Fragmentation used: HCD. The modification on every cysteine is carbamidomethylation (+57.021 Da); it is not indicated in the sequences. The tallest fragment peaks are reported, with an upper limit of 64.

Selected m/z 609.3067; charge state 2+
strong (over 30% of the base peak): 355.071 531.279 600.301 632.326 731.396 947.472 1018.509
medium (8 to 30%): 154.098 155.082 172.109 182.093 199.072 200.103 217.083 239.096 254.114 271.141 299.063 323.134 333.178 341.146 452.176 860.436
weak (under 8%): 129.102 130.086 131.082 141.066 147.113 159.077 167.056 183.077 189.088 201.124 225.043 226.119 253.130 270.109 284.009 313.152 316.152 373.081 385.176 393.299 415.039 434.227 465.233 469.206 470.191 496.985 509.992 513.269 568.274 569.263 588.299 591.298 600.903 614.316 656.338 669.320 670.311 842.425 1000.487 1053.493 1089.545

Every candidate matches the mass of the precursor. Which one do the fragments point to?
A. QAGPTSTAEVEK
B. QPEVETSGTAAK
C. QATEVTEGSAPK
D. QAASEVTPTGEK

Answer: D (QAASEVTPTGEK).

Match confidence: 0.99
Interpreted peaks:
prec-H2O^2+ 600.30
y5 531.28
y6 632.33
y7 731.40
y10 1018.51
y9 947.47
int. SE-H2O 199.07
b2 200.10
y8 860.44
b2-H2O 182.09
a2 172.11
b3-NH3 254.11
b3 271.14
int. SE 217.08
b4-NH3 341.15
y3 333.18
b3-H2O 253.13
int. PTGE 385.18
y8-H2O 842.43
y1 147.11
b7-H2O 669.32
b2-NH3 183.08
y6-H2O 614.32
y11 1089.55
b5-NH3 470.19
b6-H2O 568.27
y5-H2O 513.27
b5-H2O 469.21
y4 434.23
int. AS-CO 131.08
y1-H2O 129.10
int. AS-H2O 141.07
b7-NH3 670.31
b6-NH3 569.26
b11-H2O 1053.49
y3-NH3 316.15
int. SE-CO 189.09
int. AS 159.08
y1-NH3 130.09
y9-H2O^2+ 465.23
int. VT 201.12